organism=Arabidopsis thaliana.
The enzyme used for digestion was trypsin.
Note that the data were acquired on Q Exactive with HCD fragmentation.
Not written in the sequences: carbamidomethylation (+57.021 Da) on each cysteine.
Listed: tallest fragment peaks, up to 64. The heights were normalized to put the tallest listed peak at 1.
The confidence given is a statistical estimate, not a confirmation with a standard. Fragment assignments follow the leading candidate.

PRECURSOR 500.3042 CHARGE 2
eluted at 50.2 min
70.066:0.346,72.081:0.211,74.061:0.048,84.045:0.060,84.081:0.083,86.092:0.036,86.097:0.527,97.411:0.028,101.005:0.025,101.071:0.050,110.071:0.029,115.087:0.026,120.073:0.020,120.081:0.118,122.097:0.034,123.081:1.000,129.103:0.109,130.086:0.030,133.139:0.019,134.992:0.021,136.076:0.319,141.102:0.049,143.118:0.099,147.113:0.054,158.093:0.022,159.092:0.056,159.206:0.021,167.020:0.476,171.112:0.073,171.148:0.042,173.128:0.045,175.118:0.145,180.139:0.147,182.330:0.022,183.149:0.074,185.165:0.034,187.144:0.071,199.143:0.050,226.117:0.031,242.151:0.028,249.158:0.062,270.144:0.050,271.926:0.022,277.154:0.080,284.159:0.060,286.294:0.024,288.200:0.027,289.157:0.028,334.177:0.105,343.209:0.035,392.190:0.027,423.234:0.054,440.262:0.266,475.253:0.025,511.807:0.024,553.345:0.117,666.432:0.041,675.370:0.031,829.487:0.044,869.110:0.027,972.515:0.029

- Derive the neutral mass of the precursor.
  By the relation M = (m/z − 1.00728) × 2, M is 998.594 Da.

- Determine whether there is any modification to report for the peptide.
  No modification to report.

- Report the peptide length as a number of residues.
  Residues: 9.

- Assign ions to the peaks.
  175.118: y1 | 343.209: y3 | 440.262: y4 | 553.345: y5 | 666.432: y6 | 829.487: y7 | 171.112: b2 | 334.177: b3 | 158.093: y1-NH3 | 423.234: y4-NH3 | 143.118: a2 | 249.158: int YL-CO | 277.154: int YL | 70.066: imm P | 72.081: imm V | 86.097: imm L/I | 136.076: imm Y

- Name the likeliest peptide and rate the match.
  AVYLLPPAR (confidence 99%)

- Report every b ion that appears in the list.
  b2 and b3.

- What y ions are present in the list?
  y1, y3, y4, y5, y6 and y7.